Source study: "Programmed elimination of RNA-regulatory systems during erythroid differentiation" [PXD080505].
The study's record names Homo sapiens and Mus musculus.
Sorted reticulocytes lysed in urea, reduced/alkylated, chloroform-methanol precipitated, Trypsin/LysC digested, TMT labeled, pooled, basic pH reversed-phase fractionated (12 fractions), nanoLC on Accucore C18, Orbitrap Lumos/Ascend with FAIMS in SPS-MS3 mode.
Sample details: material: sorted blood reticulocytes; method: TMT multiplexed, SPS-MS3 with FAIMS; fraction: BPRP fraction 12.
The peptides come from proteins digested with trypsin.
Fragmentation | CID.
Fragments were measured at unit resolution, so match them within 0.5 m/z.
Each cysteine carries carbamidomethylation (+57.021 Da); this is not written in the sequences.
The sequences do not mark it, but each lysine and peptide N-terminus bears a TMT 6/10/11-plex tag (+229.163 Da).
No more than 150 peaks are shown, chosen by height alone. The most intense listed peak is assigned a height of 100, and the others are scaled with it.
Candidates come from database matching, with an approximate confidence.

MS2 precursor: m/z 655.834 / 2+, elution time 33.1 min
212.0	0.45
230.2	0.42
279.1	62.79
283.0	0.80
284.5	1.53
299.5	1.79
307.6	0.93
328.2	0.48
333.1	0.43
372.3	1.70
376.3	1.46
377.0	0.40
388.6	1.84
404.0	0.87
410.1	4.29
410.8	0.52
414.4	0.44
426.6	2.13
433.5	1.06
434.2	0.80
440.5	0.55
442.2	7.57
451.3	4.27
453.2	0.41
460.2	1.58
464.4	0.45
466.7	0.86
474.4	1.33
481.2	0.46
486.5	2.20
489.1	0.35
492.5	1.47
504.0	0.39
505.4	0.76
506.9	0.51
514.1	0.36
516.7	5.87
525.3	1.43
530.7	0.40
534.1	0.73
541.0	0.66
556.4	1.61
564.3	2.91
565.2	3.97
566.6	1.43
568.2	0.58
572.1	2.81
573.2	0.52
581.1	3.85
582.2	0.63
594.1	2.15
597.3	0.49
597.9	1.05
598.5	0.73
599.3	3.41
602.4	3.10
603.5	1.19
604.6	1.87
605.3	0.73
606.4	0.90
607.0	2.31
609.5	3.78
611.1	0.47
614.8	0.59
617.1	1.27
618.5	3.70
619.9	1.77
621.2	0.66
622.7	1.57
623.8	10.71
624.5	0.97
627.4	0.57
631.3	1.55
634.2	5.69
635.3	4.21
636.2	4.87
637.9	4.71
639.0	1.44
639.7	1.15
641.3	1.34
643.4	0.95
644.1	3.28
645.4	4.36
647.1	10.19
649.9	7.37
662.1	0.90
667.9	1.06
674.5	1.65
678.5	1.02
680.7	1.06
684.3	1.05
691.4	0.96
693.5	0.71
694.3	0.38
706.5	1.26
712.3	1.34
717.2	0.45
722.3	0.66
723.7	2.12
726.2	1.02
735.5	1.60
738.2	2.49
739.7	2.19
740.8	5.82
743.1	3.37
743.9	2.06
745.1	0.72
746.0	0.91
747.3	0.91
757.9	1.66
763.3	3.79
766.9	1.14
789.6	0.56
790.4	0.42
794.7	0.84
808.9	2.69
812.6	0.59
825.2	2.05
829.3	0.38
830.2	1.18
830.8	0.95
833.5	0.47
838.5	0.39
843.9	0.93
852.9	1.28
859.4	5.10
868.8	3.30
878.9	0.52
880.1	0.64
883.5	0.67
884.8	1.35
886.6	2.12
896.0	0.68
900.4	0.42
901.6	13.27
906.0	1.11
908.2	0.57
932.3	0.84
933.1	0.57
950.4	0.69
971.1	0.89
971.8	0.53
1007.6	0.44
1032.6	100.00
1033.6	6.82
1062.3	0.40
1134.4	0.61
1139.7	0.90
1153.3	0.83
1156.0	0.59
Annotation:
* 279.1 = y2
* 410.1 = y3
* 825.2 = y8
* 599.3 = b3
* 901.6 = b7
* 1032.6 = b8
* 647.1 = precursor-H2O^2
* 1033.6 = b8 iso1
Peptide: QQIGSSAMPY
Match probability: 98%
Mods: only the fixed ones | Elemental formula: C54[13C]4H92N13[15N]O18S | Theoretical neutral mass: 1309.6539 Da | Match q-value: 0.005 | Termini: one end was not made by the enzyme | Order not fixed by the main ion series: Q1-Q2, G4-A7, P9-Y10